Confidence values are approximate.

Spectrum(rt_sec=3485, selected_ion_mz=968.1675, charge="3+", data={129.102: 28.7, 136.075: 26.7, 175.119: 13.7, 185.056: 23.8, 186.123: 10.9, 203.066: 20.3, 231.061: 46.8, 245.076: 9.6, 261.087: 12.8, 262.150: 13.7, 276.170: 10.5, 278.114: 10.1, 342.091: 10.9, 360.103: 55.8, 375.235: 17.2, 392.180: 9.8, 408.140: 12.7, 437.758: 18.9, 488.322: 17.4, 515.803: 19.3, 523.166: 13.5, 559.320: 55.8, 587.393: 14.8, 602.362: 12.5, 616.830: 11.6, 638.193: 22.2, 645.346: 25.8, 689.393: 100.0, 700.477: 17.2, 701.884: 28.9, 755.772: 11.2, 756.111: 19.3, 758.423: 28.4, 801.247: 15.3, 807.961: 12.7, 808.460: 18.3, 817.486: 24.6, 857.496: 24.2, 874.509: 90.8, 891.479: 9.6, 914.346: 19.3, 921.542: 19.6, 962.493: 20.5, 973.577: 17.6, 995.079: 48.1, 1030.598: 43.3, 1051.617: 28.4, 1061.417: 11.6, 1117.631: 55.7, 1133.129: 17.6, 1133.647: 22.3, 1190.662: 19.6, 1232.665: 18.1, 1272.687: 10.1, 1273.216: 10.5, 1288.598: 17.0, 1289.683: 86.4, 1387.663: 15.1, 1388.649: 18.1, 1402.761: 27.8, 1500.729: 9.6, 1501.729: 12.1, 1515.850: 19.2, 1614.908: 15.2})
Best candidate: DDEYDYLFKVVLIGDSGVGKSNLLSR (99%)
PTMs: none
Chemical formula: C130H204N32O43
Precursor mass error: +1.6 ppm
Explained intensity: 83%
Bond coverage: 24 of 25
Precursor neutral mass: 2901.481 Da
Residues the ladder does not order: none
Fragment assignments: 136.075 [immonium Y], 175.119 [y1], 186.123 [int(GK)], 203.066 [a2], 231.061 [b2], 245.076 [int(DE)], 262.150 [y2], 276.170 [int(FK)], 342.091 [b3-H2O], 360.103 [b3], 375.235 [y3], 392.180 [int(DYL)], 408.140 [int(DEY)], 437.758 [y8 2+], 488.322 [y4], 515.803 [y10 2+], 523.166 [b4], 559.320 [y11 2+], 602.362 [y5], 616.830 [y12 2+], 638.193 [b5], 645.346 [y13 2+], 689.393 [y6], 701.884 [y14 2+], 758.423 [y15 2+], 807.961 [y16 2+], 808.460 [y16 2+ 13C], 817.486 [y7], 857.496 [y17 2+], 874.509 [y8], 891.479 [y24 3+], 914.346 [b7], 921.542 [y18 2+], 962.493 [precursor-NH3 3+], 973.577 [y9], 995.079 [y19 2+], 1030.598 [y10], 1051.617 [y20 2+], 1061.417 [b8], 1117.631 [y11], 1190.662 [y22 2+], 1232.665 [y12], 1289.683 [y13], 1402.761 [y14], 1500.729 [b12], 1501.729 [b12 13C], 1515.850 [y15], 1614.908 [y16]

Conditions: The specimen is from Homo sapiens. Enzyme used for proteolysis: trypsin. The fragmentation method was HCD.